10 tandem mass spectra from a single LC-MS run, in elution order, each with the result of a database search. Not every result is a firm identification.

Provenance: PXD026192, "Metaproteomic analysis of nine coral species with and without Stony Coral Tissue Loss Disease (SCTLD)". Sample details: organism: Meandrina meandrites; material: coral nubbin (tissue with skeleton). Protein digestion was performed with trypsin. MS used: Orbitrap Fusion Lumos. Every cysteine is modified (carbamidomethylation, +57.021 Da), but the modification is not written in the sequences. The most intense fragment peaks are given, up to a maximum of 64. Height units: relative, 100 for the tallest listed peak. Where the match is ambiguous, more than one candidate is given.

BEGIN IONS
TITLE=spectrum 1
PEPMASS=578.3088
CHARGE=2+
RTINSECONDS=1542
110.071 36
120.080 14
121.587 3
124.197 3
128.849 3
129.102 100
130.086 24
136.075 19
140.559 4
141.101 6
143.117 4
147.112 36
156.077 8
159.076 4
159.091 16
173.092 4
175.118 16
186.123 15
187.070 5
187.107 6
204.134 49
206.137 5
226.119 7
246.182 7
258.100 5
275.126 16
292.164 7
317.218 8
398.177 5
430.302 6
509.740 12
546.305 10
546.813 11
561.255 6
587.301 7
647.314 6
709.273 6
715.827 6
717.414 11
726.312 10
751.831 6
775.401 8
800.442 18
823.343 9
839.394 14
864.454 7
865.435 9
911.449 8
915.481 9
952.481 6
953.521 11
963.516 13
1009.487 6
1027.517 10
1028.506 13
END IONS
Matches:
- KYM[Oxidation]GSE[Methyl]LLGK 0.85
Mass error: +2.2 ppm
Peak assignments: y1-H2O at 129.102, y1-NH3 at 130.086, imm(Y) at 136.075, y1 at 147.112, y2-H2O at 186.123, y2-NH3 at 187.107, y2 at 204.134, b2 at 292.164, y3 at 317.218, y4 at 430.302, prec-CH4SO^2+ at 546.305, y7 at 717.414, b6 at 726.312, b7-CH4SO at 775.401, b7 at 839.394, y8 at 864.454, b8 at 952.481, y9-CH4SO at 963.516, y9 at 1027.517

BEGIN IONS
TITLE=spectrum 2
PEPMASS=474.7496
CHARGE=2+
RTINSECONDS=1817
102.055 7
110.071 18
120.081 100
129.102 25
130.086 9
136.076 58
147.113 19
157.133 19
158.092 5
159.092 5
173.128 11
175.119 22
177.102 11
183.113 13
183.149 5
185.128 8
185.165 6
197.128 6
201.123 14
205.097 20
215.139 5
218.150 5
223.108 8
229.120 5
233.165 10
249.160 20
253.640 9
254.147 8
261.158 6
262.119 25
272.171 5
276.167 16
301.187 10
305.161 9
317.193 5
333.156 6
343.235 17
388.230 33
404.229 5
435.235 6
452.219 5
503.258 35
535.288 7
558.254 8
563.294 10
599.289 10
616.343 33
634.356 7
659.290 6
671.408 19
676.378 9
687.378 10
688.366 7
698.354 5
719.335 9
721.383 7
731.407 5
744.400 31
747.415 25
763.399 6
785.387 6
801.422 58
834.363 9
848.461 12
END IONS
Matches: unidentified

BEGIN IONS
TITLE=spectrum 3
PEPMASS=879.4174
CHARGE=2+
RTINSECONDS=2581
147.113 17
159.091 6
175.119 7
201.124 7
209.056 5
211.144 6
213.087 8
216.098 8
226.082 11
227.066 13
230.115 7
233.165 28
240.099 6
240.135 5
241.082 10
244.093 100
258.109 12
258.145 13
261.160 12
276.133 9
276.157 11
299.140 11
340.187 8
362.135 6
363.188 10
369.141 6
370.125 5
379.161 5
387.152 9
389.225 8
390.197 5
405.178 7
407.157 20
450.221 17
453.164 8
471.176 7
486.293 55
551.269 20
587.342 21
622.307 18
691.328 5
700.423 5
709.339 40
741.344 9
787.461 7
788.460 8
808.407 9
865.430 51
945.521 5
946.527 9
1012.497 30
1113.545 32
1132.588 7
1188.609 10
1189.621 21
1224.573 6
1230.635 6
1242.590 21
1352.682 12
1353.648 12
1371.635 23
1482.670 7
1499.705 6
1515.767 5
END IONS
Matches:
- N[Deamidated]QYYGGESASITPLEK 0.90
- NQ[Deamidated]YYGGESASITPLEK 0.10
Localization is not certain.
Mass error: +2.7 ppm
Peak assignments under the best match: y1 at 147.113, a2 at 216.098, b2-H2O at 226.082, b2-NH3 at 227.066, b2 at 244.093, y2-H2O at 258.145, y2 at 276.157, PLE internal at 340.187, a3 at 379.161, b3 at 407.157, y4 at 486.293, y5 at 587.342, y6 at 700.423, y7 at 787.461, y9 at 945.521, y12 at 1188.609, b14 at 1482.670

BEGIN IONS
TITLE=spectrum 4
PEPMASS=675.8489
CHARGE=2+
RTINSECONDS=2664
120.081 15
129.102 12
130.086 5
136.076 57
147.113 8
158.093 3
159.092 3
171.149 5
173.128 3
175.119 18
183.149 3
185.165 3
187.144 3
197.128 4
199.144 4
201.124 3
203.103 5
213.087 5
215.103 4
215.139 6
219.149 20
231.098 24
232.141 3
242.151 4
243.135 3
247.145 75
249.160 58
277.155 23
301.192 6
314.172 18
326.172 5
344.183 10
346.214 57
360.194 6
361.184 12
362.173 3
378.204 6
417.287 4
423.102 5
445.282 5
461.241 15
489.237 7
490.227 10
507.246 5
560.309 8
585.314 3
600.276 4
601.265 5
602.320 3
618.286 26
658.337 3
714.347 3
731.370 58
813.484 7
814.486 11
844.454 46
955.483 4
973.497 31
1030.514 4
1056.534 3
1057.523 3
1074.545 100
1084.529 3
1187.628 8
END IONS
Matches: unassigned

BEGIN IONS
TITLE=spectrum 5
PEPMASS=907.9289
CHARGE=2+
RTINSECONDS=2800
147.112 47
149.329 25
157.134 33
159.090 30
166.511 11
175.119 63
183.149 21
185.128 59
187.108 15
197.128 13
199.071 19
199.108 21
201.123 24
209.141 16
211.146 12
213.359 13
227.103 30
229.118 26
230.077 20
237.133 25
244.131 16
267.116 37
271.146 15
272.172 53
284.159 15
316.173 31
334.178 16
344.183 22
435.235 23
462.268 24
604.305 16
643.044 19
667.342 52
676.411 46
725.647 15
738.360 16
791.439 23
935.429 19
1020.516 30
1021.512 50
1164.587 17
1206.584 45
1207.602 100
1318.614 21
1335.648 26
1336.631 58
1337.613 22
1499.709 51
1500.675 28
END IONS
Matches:
- LAMYEWNDDKLYPR isolated at M+1 0.60
Peak assignments: a2 at 157.134, imm(W) at 159.090, y1 at 175.119, b2 at 185.128, y2 at 272.172, b3 at 316.173, y3 at 435.235, y5 at 676.411, y6 at 791.439, y8 at 1020.516, y8 M+1 at 1021.512, y9 at 1206.584, y10-NH3 at 1318.614, y10 at 1335.648

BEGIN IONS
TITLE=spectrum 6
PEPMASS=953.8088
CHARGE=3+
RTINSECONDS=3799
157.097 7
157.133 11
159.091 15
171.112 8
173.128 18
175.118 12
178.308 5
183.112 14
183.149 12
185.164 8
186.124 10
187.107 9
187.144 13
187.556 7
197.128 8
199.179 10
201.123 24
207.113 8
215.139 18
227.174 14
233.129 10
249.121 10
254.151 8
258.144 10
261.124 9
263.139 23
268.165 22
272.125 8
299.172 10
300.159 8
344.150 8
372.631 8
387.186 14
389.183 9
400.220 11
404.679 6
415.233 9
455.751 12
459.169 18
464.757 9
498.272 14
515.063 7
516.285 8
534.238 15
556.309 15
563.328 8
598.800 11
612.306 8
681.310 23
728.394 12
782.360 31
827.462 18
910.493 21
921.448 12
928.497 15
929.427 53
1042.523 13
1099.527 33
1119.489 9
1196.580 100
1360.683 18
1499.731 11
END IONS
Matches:
- VGKDGVATVTILDDDYPGIFTFEEEK isolated at M+1 0.99
Peak assignments: b2 at 157.097, VA internal at 171.112, TV-CO internal at 173.128, TV-H2O internal at 183.112, GK internal at 186.124, TI-CO internal at 187.144, TI-H2O internal at 197.128, IL-CO internal at 199.179, TV internal at 201.123, TI internal at 215.139, IL internal at 227.174, YP-CO internal at 233.129, FT internal at 249.121, y2-H2O at 258.144, YP internal at 261.124, b3-NH3 at 268.165, DGV internal at 272.125, y3-H2O at 387.186, b4 at 400.220, PGIF internal at 415.233, b10-H2O^2+ at 455.751, LDDD internal at 459.169, b10^2+ at 464.757, PGIFT internal at 516.285, y4 at 534.238, b6 at 556.309, y10^2+ at 598.800, y5 at 681.310, b8 at 728.394, y6 at 782.360, b9 at 827.462, b10-H2O at 910.493, b10 at 928.497, y7 at 929.427, y8 at 1042.523, y9 at 1099.527, y10 at 1196.580, b15 at 1499.731

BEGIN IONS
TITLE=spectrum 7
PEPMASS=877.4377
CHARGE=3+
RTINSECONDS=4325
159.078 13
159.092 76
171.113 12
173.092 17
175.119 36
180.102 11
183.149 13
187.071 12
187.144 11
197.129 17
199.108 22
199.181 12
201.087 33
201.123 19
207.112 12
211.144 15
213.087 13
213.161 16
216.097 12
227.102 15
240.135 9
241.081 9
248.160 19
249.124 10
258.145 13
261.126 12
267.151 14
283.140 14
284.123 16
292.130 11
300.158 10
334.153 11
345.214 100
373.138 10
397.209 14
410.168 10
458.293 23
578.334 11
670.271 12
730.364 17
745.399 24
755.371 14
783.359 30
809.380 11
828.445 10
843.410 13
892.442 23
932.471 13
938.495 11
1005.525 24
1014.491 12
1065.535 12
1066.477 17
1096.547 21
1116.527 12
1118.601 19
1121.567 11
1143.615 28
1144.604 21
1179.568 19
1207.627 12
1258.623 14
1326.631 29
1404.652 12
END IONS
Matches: none found

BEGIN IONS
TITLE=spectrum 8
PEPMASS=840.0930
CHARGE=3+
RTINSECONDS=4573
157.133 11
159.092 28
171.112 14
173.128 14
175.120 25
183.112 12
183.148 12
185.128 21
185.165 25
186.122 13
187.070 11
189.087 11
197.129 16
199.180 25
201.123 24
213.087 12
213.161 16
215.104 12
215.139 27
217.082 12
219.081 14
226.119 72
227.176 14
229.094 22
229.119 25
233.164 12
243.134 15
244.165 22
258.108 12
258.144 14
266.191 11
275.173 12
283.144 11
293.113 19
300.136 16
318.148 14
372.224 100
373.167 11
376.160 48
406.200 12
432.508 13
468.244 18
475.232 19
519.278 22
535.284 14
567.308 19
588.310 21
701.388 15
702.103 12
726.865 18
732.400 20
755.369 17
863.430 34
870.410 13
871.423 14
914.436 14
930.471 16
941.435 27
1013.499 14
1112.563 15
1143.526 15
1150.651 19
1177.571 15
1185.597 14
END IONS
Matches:
- NNFVLIYELLDEIADYGYPQK isolated at M+1 0.99
Peak assignments: b2 at 229.094, y2-NH3 at 258.144, y2 at 275.173, y3 at 372.224, b3 at 376.160, b4 at 475.232, LIYE internal at 519.278, y4 at 535.284, b5 at 588.310, b6 at 701.388, y6 at 755.369, y7 at 870.410, y8 at 941.435, y17-NH3^2+ at 1013.499

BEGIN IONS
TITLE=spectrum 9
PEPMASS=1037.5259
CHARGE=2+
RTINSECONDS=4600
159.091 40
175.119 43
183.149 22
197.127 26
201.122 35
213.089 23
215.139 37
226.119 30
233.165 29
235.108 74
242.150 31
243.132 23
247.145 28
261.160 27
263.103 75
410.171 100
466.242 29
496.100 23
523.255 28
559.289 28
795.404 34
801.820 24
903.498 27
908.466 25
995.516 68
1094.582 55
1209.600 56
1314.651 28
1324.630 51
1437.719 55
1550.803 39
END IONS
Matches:
- DFFIILDDVSITDLSFGR isolated at M+1 0.90
Peak assignments: y1 at 175.119, IT-H2O internal at 197.127, SI internal at 201.122, IT internal at 215.139, FI-CO internal at 233.165, a2 at 235.108, FI internal at 261.160, b2 at 263.103, b3 at 410.171, y4 at 466.242, b4 at 523.255, y7 at 795.404, y9 at 995.516, y10 at 1094.582, y11 at 1209.600, y12 at 1324.630, y13 at 1437.719, y14 at 1550.803

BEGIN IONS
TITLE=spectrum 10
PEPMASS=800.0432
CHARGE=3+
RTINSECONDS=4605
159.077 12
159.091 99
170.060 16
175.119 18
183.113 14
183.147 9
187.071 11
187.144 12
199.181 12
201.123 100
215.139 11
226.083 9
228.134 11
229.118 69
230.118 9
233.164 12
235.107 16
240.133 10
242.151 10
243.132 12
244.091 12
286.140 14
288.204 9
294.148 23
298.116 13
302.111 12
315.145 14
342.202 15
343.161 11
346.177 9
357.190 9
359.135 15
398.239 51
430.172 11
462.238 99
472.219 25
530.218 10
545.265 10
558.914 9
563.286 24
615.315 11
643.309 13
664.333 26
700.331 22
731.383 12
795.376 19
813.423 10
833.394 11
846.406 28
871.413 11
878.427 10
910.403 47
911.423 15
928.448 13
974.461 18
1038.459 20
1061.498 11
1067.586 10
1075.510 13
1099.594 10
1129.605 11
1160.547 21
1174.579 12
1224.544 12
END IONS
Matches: not identified